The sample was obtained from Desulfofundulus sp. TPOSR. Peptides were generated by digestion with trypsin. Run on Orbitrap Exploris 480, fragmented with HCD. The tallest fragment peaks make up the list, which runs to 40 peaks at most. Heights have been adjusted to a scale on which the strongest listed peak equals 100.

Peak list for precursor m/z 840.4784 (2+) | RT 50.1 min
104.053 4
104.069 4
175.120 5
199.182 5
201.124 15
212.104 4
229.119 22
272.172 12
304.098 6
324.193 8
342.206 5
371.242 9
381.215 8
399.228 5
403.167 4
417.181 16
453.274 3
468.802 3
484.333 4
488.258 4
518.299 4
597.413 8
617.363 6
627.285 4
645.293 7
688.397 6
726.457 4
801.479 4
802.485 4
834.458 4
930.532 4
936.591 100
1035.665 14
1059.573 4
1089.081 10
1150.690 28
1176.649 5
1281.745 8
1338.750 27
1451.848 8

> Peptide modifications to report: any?
No, there is none to report.

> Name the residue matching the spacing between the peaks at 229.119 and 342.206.
The spacing comes out at 113.087. That corresponds to leucine or isoleucine (L/I), residue mass 113.084.

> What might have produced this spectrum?
EVLGMDVPLELIVPR
Conf.: 99%

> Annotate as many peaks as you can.
104.053 is M immonium, 175.120 is y1, 201.124 is a2, 229.119 is b2, 272.172 is y2, 304.098 is int GMD, 324.193 is b3-H2O, 342.206 is b3, 371.242 is y3, 381.215 is b4-H2O, 399.228 is b4, 403.167 is int GMDV, 417.181 is int LGMD, 453.274 is int PLEL, 468.802 is y8++, 484.333 is y4, 597.413 is y5, 627.285 is b6-H2O, 645.293 is b6, 726.457 is y6, 936.591 is y8, 1035.665 is y9, 1150.690 is y10, 1281.745 is y11, 1338.750 is y12, 1451.848 is y13
Probable co-eluting peptide: LLDPPLHEFLPNAEELAVEITR/3 at m/z 839.46, with 518.299 is y4, 617.363 is y5, 930.532 is y8, 1059.573 is y9